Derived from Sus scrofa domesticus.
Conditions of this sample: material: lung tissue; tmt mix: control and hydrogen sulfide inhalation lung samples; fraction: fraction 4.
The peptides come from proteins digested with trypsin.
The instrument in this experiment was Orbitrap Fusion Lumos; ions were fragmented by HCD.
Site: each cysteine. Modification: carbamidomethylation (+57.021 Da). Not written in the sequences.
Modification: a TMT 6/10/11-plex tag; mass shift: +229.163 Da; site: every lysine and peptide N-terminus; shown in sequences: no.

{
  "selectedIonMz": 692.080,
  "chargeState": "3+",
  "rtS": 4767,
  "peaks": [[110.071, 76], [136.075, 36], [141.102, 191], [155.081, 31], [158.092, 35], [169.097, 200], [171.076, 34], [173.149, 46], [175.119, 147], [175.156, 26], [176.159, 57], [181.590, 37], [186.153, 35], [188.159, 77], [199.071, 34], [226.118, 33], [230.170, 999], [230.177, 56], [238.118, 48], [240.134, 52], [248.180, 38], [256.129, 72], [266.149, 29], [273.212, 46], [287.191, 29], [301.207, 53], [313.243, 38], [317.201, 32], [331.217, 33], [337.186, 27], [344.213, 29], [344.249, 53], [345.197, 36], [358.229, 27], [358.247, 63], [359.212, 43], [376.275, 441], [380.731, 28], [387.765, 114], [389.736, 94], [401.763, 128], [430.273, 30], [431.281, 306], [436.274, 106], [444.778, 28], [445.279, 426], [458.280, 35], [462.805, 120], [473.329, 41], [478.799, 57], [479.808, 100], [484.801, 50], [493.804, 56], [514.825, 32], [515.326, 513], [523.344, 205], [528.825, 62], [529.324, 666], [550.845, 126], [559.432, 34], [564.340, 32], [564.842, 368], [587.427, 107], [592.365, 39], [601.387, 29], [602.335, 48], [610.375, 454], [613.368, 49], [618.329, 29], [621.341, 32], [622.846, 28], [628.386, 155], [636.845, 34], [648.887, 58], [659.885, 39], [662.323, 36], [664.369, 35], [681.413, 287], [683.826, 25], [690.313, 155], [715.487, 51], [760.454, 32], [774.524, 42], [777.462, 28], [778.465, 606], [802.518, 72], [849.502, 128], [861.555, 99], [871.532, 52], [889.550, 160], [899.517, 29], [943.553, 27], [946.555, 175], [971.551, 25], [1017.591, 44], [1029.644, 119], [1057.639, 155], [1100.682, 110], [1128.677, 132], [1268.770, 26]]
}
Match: KQSSPAAPAPASFK
Probability correct: 99%
PTMs: only the fixed ones
Formula: C86[13C]12H159N20[15N]3O25
Intensity explained: 67%
Bond coverage: 13 of 13
Measured neutral mass: 2073.218 Da
Order taken from the database: none
Labelled peaks:
141.102  int. PA-CO
169.097  int. PA
230.170  intact tag
238.118  int. SPA-H2O
240.134  int. PAA
256.129  int. SPA
266.149  int. PAP
337.186  int. PAAP
358.247  b2²⁺
376.275  y1
380.731  y5-H2O²⁺
389.736  y5²⁺
401.763  b3²⁺
436.274  b4-H2O²⁺
445.279  b4²⁺
484.801  b5-H2O²⁺
493.804  b5²⁺
523.344  y2
529.324  b6²⁺
559.432  a1
564.842  b7²⁺
587.427  b1
592.365  y3-H2O
610.375  y3
613.368  b8²⁺
648.887  b9²⁺
681.413  y4
715.487  b2
760.454  y5-H2O
774.524  a3
778.465  y5
802.518  b3
849.502  y6
861.555  a4
871.532  b4-H2O
889.550  b4
946.555  y7
1017.591  y8
1029.644  a6
1057.639  b6
1100.682  a7
1128.677  b7